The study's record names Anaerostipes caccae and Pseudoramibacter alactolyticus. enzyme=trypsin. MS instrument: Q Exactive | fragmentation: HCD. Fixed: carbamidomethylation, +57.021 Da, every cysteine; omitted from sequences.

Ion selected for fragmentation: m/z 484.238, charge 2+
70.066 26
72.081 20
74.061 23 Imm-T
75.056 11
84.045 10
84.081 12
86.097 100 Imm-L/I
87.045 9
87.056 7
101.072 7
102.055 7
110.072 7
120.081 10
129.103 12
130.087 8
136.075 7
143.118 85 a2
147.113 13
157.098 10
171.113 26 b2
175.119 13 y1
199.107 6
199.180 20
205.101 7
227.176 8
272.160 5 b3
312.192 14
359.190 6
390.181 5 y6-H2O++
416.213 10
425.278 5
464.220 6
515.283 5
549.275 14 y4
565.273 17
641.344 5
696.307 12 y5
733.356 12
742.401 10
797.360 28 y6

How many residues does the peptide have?
Residue count: 8.

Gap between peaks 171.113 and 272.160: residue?
A gap of 101.047 fits threonine (T), residue mass 101.048.

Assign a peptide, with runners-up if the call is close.
GITM[Oxidation]TSWR
Estimated probability: 0.95

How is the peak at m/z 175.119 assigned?
m/z 175.119 is y1: the last residue (R), charge 1+.

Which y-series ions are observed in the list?
y1, y4, y5 and y6.

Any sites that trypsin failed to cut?
None.